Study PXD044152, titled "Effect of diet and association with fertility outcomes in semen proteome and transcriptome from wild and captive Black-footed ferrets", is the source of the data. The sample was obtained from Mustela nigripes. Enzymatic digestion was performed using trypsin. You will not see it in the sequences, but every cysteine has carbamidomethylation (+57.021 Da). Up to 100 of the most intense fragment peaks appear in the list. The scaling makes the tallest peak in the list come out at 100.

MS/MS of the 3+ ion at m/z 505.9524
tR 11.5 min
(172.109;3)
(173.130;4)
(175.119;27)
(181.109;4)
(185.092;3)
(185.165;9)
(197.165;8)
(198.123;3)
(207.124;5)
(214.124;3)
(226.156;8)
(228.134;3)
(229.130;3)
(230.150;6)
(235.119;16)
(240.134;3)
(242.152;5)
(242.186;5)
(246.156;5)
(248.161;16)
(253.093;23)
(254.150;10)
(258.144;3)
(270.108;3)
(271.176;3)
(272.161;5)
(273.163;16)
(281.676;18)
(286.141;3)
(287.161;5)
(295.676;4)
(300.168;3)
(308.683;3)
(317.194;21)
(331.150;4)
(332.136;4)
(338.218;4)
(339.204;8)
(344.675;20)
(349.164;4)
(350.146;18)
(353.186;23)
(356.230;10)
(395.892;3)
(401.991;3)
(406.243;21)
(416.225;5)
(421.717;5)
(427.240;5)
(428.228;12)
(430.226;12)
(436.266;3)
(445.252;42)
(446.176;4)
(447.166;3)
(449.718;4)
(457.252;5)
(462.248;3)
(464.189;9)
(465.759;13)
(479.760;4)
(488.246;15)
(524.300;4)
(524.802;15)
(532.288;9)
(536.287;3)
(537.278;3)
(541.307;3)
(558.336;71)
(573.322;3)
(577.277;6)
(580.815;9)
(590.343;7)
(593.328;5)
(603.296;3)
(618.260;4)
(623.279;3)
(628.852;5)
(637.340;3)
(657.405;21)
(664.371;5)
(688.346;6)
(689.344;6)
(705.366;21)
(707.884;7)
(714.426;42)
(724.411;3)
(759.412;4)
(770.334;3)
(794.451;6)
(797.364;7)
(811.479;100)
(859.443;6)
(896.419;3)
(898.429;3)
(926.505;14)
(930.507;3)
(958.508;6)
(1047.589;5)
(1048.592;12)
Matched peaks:
ion	m/z
y1 +R	175.119
y2 +A	246.156
y3 +A	317.194
y4 +Q	445.252
y5 +L	558.336
y6 +V	657.405
y7 +G	714.426
y8 +P	811.479
y8(2+)	406.243
y9 +D	926.505
y10(2+) +H	532.288
y11(2+) +P	580.815
b2 +KI	242.186
b3 +N	356.230
b5 +PH	590.343
b5(2+)	295.676
b6 +D	705.366
b6(2+)	353.186
b8 +PG	859.443
b8(2+)	430.226
b9 +V	958.508
b9(2+)	479.760
y2-NH3	229.130
y3-NH3	300.168
y4-H2O	427.240
y4-NH3	428.228
y5-NH3	541.307
y8-NH3	794.451
b3-H2O	338.218
b3-NH3	339.204
b5-NH3(2+)	287.161
b6-NH3	688.346
b6-NH3(2+)	344.675
b8-NH3(2+)	421.717
int(PH-CO)	207.124
int(IN)	228.134
int(PH)	235.119
int(LQ)	242.152
int(HD)	253.093
int(PGV)	254.150
int(DPG)	270.108
int(NPH)	349.164
int(PHD)	350.146
int(INPH)	462.248
int(NPHD)	464.189
Sequence: KINPHDPGVLQAAR
Reliability: secure
PTMs: none
Theoretical neutral mass: 1514.8318 Da
Precursor error: +2.4 ppm
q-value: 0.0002
Precursor neutral mass: 1514.835 Da
Order not fixed by the main ion series: K1-I2